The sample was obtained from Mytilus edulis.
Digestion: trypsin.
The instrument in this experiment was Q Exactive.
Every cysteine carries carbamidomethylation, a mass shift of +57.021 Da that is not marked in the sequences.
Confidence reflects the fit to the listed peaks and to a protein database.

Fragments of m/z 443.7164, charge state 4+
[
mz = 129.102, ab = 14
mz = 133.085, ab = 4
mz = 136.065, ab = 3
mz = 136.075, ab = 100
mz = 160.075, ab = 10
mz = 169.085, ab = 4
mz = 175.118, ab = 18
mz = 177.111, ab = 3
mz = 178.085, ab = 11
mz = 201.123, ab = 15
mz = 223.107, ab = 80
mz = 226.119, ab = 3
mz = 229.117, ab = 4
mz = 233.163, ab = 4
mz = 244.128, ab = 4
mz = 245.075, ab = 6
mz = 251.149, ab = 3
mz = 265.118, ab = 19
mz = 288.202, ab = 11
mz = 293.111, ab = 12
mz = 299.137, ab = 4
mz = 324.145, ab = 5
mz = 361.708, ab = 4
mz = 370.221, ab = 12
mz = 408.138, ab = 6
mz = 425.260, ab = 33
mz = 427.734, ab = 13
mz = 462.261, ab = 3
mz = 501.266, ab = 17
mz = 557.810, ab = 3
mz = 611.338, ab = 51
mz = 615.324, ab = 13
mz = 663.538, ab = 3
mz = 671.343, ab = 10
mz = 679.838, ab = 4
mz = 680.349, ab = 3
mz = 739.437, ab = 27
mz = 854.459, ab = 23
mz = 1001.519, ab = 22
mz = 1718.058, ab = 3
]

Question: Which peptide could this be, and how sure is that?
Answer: SYYEDLFDKWHIR
Certainty: 99%

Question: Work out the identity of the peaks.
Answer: 175.12 y1 | 288.20 y2 | 425.26 y3 | 611.34 y4 | 739.44 y5 | 370.22 y5++ | 854.46 y6 | 427.73 y6++ | 1001.52 y7 | 501.27 y7++ | 557.81 y8++ | 615.32 y9++ | 679.84 y10++ | 361.71 y5-NH3++ | 223.11 a2 | 201.12 int(DL-CO) | 229.12 int(DL) | 244.13 int(DK) | 245.08 int(ED) | 251.15 int(HI) | 265.12 int(YE-CO) | 293.11 int(YE) | 324.15 int(WH) | 408.14 int(YED) | 136.08 Y immonium

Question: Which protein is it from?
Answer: Thiaminase-2/PQQC domain-containing protein (MEDL_62801, A0A8S3VBT5), residues 109 to 121.

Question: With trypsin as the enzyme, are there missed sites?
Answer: 1, located after K9.

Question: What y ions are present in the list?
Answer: y1, y2, y3, y4, y5, y6, y7, y8, y9 and y10.

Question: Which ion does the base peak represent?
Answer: m/z 136.075 is Y immonium: the immonium ion of tyrosine.